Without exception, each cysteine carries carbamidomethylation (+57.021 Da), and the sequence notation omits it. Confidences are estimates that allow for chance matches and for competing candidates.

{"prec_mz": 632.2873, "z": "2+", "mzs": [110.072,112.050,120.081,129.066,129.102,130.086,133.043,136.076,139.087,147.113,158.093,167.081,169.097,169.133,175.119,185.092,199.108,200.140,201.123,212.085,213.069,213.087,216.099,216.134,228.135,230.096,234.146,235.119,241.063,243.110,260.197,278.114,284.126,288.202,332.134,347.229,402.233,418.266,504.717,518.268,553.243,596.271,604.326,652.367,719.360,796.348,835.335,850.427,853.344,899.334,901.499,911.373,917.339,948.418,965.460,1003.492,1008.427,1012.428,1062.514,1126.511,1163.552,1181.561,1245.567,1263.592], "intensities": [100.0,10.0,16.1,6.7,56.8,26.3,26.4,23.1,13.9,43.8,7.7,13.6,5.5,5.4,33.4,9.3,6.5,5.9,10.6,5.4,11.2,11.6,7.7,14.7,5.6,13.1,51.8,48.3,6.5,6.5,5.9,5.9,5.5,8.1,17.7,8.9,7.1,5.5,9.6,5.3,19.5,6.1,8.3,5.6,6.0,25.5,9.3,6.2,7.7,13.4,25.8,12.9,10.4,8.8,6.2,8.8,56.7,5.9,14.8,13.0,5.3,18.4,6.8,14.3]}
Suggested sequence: HPDM(ox)DFSAISK, near certain, 99%
Modified residues: oxidation on M4; Calculated mass: 1262.5601 Da; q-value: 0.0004; Observed mass: 1262.560 Da; Stretches of unproven order: D3-D5, F6-S7
Ion assignments: 110.072: imm H | 120.081: imm F | 129.102: y(1)-H2O | 130.086: y(1)-NH3 | 147.113: y(1) | 216.134: y(2)-H2O | 234.146: y(2) | 235.119: b(2) | 332.134: b(3)-H2O | 347.229: y(3) | 418.266: y(4) | 652.367: y(6) | 850.427: y(8)-CH4SO | 853.344: b(8)-CH4SO | 899.334: b(8)-H2O | 917.339: b(8) | 965.460: y(9)-CH4SO | 1012.428: b(9)-H2O | 1062.514: y(10)-CH4SO | 1126.511: y(10)

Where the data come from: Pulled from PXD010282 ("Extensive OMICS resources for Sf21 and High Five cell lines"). The study's record names Spodoptera frugiperda and Trichoplusia ni. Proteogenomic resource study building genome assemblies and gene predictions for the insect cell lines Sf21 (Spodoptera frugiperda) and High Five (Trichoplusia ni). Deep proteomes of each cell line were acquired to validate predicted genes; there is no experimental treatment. Sample conditions: strain: Sf21; material: cells; extract: tryptic peptides, high pH reversed-phase prefractionated; method: MaxQuant Andromeda peak list, HCD FTMS. The peptides result from digestion with trypsin. These are deconvoluted peaks, so an ion of higher charge, the precursor included, can appear at its 1+ m/z.